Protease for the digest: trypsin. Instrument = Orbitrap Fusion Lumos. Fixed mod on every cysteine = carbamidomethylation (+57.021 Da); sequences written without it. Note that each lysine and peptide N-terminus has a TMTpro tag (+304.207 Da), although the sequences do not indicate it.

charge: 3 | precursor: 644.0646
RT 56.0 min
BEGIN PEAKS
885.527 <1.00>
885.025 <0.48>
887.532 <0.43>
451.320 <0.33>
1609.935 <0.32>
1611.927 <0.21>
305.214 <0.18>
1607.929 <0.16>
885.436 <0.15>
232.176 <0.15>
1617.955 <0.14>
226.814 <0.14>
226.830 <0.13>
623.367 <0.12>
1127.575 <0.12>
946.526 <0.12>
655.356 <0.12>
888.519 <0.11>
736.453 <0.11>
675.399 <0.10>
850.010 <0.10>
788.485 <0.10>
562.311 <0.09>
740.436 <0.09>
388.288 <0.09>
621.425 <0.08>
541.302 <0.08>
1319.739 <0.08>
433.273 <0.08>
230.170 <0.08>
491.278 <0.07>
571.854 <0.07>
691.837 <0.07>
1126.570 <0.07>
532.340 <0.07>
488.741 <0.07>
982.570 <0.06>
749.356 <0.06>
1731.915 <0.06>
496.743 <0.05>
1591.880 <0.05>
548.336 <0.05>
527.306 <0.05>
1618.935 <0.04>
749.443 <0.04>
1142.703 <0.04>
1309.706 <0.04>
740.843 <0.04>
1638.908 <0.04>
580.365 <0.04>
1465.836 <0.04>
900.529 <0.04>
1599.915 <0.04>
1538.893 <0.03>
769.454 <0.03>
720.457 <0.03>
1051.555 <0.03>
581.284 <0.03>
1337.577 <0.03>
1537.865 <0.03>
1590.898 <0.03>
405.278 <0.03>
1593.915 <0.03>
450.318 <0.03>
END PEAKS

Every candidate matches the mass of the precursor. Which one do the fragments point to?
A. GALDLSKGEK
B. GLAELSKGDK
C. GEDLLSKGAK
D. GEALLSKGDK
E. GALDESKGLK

Choose D, GEALLSKGDK.

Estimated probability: 99%
Marked peaks:
305.214 cleaved tag
451.320 y1+
491.278 b2+
548.336 y2-H2O+
562.311 b3+
571.854 y5++
623.367 y3+
675.399 b4+
720.457 y8++
740.436 b9++
788.485 b5+
1142.703 y5+